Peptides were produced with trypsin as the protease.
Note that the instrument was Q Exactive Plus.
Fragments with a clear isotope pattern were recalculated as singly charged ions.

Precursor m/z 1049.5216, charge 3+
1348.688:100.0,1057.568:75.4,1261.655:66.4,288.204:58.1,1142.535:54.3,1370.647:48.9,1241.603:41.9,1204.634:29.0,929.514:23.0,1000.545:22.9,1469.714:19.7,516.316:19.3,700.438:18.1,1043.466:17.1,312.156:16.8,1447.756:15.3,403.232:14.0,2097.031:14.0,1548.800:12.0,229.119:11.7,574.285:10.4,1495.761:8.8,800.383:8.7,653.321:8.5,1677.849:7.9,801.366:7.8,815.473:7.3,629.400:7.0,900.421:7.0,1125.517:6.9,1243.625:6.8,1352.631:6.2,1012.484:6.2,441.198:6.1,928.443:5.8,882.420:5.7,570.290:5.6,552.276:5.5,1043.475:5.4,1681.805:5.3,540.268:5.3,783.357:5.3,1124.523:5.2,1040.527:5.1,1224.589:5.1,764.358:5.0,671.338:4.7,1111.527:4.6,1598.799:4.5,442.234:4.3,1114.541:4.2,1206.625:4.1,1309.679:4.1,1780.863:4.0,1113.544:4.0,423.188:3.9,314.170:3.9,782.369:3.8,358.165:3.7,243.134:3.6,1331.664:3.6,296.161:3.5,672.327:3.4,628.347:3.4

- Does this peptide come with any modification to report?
  No, nothing to report.

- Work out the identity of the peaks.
  - y2+ +IR, 288.204
- y3+ +D, 403.232
- y4+ +L, 516.316
- y5+ +I, 629.400
- y6+ +A, 700.438
- y8+ +ND, 929.514
- y9+ +A, 1000.545
- y10+ +G, 1057.568
- y11+ +F, 1204.634
- y12+ +G, 1261.655
- y13+ +S, 1348.688
- y14+ +V, 1447.756
- y15+ +T, 1548.800
- y16+ +E, 1677.849
- b2+ +EI, 243.134
- b3+ +A, 314.170
- b4+ +Q, 442.234
- b5+ +Q, 570.290
- b6+ +T, 671.338
- b7+ +E, 800.383
- b8+ +Q, 928.443
- b9+ +D, 1043.466
- b10+ +V, 1142.535
- b11+ +V, 1241.603
- b12+ +E, 1370.647
- b13+ +V, 1469.714
- y13-NH3+, 1331.664
- b3-H2O+, 296.161
- b5-H2O+, 552.276
- b6-H2O+, 653.321
- b7-H2O+, 782.369
- b7-NH3+, 783.357
- b10-H2O+, 1124.523
- b10-NH3+, 1125.517
- b11-NH3+, 1224.589
- b12-H2O+, 1352.631
- b15-H2O+, 1681.805
- b16-H2O+, 1780.863
- a10+, 1114.541
- int VE, 229.119
- int EVE, 358.165

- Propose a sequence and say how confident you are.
  EIAQQTEQDVVEVETVSGFGANDAILDIR
Confidence in the match: secure, 99%

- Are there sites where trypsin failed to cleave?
  It has none.